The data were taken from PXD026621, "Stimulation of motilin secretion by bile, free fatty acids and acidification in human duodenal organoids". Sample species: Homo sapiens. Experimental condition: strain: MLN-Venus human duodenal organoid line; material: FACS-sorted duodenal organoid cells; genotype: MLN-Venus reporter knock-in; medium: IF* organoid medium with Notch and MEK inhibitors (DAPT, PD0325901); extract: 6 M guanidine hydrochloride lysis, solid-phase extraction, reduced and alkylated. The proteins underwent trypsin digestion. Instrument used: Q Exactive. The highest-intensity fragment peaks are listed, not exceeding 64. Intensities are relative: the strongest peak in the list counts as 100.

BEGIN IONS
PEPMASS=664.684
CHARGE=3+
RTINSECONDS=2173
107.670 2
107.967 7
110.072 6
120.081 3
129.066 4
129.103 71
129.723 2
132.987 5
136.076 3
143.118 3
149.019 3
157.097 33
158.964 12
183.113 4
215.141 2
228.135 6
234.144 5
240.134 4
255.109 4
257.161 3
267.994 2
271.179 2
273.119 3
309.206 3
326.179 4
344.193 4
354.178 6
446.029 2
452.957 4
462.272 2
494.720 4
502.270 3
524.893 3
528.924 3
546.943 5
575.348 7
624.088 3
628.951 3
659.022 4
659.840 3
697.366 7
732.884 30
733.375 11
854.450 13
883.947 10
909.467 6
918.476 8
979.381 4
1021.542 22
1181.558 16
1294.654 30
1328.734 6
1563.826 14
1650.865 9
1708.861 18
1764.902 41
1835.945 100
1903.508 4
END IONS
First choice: GVAGGSVAVLC(+57.02)PYNRKESK [confident, 99%]
Modified residues: carbamidomethylation on C11 | Matched intensity: 68% | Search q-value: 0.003 | Protein's organism: Homo sapiens | Observed mass: 1991.030 Da | Order not fixed by the main ion series: G1-V2, L10-C11, P12-E17, S18-K19
Ion assignments: {"internal-AG": 129.07, "a2": 129.10, "Imm-Y": 136.08, "b2": 157.10, "b3": 228.14, "y2": 234.14, "internal-AGGS": 273.12, "y8-H2O++": 502.27, "y11++": 697.37, "y12++": 732.88, "y15++": 854.45, "y17-H2O++": 909.47, "y17++": 918.48, "y8": 1021.54, "y10": 1294.65, "y13": 1563.83, "y14": 1650.87, "y16": 1764.90, "y17": 1835.95}